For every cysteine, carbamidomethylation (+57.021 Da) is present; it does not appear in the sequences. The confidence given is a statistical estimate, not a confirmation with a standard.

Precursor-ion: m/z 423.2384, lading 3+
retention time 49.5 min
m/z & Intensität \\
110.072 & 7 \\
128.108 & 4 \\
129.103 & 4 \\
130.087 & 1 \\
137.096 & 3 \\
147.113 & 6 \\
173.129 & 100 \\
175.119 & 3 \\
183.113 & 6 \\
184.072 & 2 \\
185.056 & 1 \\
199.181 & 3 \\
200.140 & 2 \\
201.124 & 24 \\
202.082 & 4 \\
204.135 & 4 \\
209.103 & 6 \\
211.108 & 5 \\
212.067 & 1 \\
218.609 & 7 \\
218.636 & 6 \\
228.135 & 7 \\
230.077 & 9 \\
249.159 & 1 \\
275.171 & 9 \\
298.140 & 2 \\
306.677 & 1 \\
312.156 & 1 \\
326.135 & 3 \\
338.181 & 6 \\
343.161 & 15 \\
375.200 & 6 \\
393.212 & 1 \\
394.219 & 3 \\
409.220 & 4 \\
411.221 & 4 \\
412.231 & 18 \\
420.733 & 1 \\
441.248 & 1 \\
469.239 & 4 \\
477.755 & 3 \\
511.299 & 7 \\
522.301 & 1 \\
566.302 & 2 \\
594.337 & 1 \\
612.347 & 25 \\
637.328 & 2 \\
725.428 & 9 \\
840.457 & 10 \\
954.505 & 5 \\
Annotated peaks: [(110.072, "Imm-H"), (129.103, "y1-H2O"), (130.087, "y1-NH3"), (147.113, "y1"), (173.129, "a2"), (183.113, "b2-H2O"), (200.140, "internal LN-CO"), (201.124, "b2"), (202.082, "internal ND-CO"), (204.135, "y2"), (209.103, "internal HA"), (228.135, "internal LN"), (230.077, "internal ND"), (275.171, "y3"), (306.677, "y6(2+)"), (338.181, "internal TVH"), (343.161, "internal LND"), (394.219, "y4-H2O"), (409.220, "internal TVHA"), (411.221, "b4-NH3"), (412.231, "y4"), (420.733, "y8(2+)"), (469.239, "y9-NH3(2+)"), (477.755, "y9(2+)"), (511.299, "y5"), (594.337, "y6-H2O"), (612.347, "y6"), (725.428, "y7"), (840.457, "y8"), (954.505, "y9")]
Rank 1: SLLNDITVHAGK
Posterior probability: 99%
Modified residues: none | Molecular formula: C55H94N16O18 | Backbone bonds with an ion: 10 of 11 | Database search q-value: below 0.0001 | From protein: Bent, isoform F (bt, D1YSG0) | Position in protein: 5575-5586 | Protein's organism: Drosophila melanogaster | Stretches of unproven order: S1-L2

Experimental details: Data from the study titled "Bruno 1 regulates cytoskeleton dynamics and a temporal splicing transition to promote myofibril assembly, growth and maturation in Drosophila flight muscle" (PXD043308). Biological source: Drosophila melanogaster. Sample details: material: flight muscle. The digestion used trypsin. MS2 spectra: HCD, acquired on Q Exactive HF.